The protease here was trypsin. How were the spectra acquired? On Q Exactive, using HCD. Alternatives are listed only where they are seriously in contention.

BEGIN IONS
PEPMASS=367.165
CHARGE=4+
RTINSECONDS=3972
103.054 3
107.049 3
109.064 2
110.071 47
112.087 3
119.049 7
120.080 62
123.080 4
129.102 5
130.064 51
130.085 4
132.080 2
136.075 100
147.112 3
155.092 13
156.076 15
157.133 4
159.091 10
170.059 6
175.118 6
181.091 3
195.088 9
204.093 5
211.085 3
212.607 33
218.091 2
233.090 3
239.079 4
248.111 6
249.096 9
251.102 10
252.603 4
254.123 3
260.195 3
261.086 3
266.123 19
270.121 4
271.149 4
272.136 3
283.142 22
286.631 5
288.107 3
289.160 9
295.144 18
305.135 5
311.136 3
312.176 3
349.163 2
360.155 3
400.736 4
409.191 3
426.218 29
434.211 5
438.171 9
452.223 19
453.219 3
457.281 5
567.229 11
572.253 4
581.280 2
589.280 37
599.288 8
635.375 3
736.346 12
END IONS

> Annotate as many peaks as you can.
110.07: Imm-H, 112.09: Imm-R-NH3, 120.08: Imm-F, 136.08: Imm-Y, 156.08: y1, 159.09: Imm-W, 218.09: b3-NH3 2+, 248.11: b2-H2O, 249.10: b2-NH3, 266.12: b2, 271.15: NR internal, 283.14: YF-CO internal, 286.63: y4-NH3 2+, 295.14: y4 2+, 311.14: YF internal, 312.18: y2, 409.19: y3-NH3, 426.22: y3, 434.21: YNR internal, 567.23: b4, 572.25: y4-NH3, 581.28: FYNR internal, 589.28: y4, 736.35: y5

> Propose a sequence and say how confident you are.
HQWDYFYNRH 0.99

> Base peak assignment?
The peak at m/z 136.075 belongs to Imm-Y, i.e. the immonium ion of tyrosine.